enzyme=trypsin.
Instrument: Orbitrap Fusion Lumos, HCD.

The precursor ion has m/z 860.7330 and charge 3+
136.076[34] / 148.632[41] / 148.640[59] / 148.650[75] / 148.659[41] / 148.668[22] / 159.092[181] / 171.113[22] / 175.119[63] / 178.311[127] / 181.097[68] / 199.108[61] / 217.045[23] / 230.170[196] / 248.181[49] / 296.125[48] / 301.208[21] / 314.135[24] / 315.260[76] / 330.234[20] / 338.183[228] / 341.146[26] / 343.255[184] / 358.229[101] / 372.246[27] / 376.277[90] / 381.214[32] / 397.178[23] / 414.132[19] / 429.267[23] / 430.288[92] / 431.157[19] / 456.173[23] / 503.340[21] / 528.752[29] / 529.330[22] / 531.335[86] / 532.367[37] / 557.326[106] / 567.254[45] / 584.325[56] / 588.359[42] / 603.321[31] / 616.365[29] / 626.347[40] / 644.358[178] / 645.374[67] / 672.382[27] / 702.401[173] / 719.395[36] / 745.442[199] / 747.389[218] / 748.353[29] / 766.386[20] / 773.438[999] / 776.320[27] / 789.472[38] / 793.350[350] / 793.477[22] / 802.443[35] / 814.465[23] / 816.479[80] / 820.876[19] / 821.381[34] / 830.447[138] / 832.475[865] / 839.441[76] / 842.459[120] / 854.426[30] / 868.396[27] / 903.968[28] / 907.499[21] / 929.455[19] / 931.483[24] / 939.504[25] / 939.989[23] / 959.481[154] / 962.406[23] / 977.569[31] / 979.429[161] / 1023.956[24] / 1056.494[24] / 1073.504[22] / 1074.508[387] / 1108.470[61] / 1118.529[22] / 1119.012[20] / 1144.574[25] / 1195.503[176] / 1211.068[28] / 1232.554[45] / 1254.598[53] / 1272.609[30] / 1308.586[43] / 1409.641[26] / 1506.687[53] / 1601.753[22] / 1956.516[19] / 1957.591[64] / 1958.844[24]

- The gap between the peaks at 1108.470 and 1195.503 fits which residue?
  Gap 87.033: serine (S), residue mass 87.032.

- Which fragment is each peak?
  136.076 → immonium Y
159.092 → immonium W
175.119 → y1+
230.170 → intact tag
296.125 → internal DPT-H2O
301.208 → b1+
314.135 → internal DPT
338.183 → y2+
341.146 → internal PEN
372.246 → b2+
397.178 → y6++
429.267 → b3+
431.157 → internal WED
456.173 → internal PEND
529.330 → a4+
557.326 → b4+
567.254 → y4+
616.365 → a5+
626.347 → b5-H2O+
644.358 → b5+
776.320 → y6-NH3+
793.350 → y6+
931.483 → a7+
959.481 → b7+
962.406 → y7-NH3+
979.429 → y7+
1056.494 → b8-H2O+
1074.508 → b8+
1108.470 → y8+
1195.503 → y9+
1254.598 → b10-H2O+
1272.609 → b10+
1308.586 → y10+
1409.641 → y11+
1506.687 → y12+

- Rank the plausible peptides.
    [+229.1629]-AAGQSWEDPTLSEWPENDYR (confidence 0.99)

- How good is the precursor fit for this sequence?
  With a calculated m/z of 860.7329, the error comes to +0.2 ppm.

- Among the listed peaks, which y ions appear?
  y1, y2, y4, y6, y7, y8, y9, y10, y11 and y12.

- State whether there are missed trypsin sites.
  The peptide contains none.

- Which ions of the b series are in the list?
  b1, b2, b3, b4, b5, b7, b8 and b10.